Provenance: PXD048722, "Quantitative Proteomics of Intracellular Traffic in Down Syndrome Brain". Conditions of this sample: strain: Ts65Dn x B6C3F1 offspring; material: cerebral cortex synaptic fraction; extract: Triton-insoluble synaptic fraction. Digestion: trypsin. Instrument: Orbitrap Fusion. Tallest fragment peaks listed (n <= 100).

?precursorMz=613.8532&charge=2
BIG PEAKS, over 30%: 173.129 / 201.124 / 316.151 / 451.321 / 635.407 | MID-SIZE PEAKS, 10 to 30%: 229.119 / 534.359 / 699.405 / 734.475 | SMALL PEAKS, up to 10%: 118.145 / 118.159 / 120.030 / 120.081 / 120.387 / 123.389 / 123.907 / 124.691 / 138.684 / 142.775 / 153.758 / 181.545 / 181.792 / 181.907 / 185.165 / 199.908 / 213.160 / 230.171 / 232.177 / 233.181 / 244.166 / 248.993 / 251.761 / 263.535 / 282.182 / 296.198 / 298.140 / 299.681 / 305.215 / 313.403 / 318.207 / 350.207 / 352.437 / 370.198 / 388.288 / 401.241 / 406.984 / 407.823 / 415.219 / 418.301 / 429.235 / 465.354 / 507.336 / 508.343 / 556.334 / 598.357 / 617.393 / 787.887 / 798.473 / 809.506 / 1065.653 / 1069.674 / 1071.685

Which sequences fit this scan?
- SLDLVTM(ox)K(tmtpro) (confidence 99%)

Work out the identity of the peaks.
  173.129 a2
  185.165 internal LV-CO
  201.124 b2
  213.160 internal LV
  229.119 internal LD
  298.140 b3-H2O
  305.215 intact tag
  316.151 b3
  401.241 a4
  429.235 b4
  451.321 y1
  534.359 y2-CH4SO
  598.357 y2
  635.407 y3-CH4SO
  699.405 y3
  734.475 y4-CH4SO
  798.473 y4